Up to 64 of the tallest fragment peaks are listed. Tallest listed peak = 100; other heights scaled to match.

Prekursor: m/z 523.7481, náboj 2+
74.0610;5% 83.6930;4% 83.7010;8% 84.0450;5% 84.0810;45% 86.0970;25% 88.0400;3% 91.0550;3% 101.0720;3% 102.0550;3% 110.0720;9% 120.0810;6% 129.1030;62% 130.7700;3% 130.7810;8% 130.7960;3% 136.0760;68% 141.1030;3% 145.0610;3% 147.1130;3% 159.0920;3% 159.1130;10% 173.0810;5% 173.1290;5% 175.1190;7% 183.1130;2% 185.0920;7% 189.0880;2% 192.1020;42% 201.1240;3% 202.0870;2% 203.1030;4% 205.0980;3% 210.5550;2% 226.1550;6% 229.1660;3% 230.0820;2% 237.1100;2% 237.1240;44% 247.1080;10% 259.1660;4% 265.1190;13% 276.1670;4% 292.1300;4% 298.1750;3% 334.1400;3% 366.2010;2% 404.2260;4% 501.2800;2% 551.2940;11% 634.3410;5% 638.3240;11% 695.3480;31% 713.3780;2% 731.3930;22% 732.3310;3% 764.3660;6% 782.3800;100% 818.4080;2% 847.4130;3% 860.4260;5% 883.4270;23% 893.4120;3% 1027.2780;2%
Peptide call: YTSGSFQTR - 99%
Molecular formula: C45H67N13O16
Calculated monoisotopic mass: 1045.4829 Da
Error: -1.2 ppm
Explained intensity: 51%
Cleavages seen: 8 of 8
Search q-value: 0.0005
Protein match: Putative nuclease HARBI1 (HARBI1, Q96MB7)
Location: 80-88
Precursor neutral mass: 1045.482 Da
Stretches of unproven order: none
Peak annotations: 782.3800 is y7, 136.0760 is immonium Y, 237.1240 is a2, 695.3480 is y6, 883.4270 is y8, 265.1190 is b2, 551.2940 is y4, 638.3240 is y5, 247.1080 is b2-H2O, 175.1190 is y1, 120.0810 is immonium F, 764.3660 is y7-H2O, 84.0450 is immonium Q-NH3, 74.0610 is immonium T, 404.2260 is y3, 276.1670 is y2, 292.1300 is int GSF, 145.0610 is int SG, 101.0720 is immonium Q, 334.1400 is b3-H2O, 189.0880 is int TS

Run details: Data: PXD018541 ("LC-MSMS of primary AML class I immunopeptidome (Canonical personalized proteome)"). The sample comes from Homo sapiens. The study sought tumor-specific antigens for an anti-leukemia vaccine by deep profiling of MHC class I-presented peptides from primary acute myeloid leukemia samples of 19 patients. Immunopeptidomes were searched against personalized canonical proteomes derived from each patient's RNA sequencing. One patient sample was expanded as a xenograft tumor in immunodeficient mice. Sample conditions: material: leukemic blasts; clinical group: acute myeloid leukemia; extract: MHC class I peptides. The peptides were not produced by a protease digestion step. Tandem mass spectra were obtained on Q Exactive HF.